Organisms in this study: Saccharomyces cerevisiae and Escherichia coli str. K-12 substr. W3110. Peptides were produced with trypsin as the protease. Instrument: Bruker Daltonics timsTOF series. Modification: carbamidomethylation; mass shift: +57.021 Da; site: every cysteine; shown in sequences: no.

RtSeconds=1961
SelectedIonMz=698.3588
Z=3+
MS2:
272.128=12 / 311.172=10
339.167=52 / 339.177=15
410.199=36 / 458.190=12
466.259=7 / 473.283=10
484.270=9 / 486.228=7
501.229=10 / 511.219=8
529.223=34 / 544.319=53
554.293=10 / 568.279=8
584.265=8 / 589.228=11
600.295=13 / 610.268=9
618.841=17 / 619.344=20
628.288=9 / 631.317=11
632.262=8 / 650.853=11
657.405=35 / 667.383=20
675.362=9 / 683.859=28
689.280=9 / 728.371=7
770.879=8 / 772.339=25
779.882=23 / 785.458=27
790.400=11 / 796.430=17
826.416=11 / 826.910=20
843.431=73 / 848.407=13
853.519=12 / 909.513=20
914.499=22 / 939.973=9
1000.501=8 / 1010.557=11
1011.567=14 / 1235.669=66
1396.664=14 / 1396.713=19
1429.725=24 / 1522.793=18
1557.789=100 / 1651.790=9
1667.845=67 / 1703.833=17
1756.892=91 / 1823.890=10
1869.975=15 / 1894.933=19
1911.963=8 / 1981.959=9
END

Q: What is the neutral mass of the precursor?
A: 2092.055 Da; that is (m/z − 1.00728) times 3.

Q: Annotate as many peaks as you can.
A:
y6: 667.383
y7 +E: 796.430
y8 +I: 909.513
y9 +T: 1010.557
y11 +PQ: 1235.669
y12^2 +M: 683.859
y14 +GV: 1522.793
y17 +ADD: 1823.890
y18 +A: 1894.933
b7: 628.288
a7: 600.295
y9 M+1: 1011.567

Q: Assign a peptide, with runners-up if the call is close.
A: VVAADDGVMPQTIEAIQHAK (99%)

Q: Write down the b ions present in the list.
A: b7.

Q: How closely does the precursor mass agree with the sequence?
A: -3.7 ppm, based on a calculated m/z of 698.3614.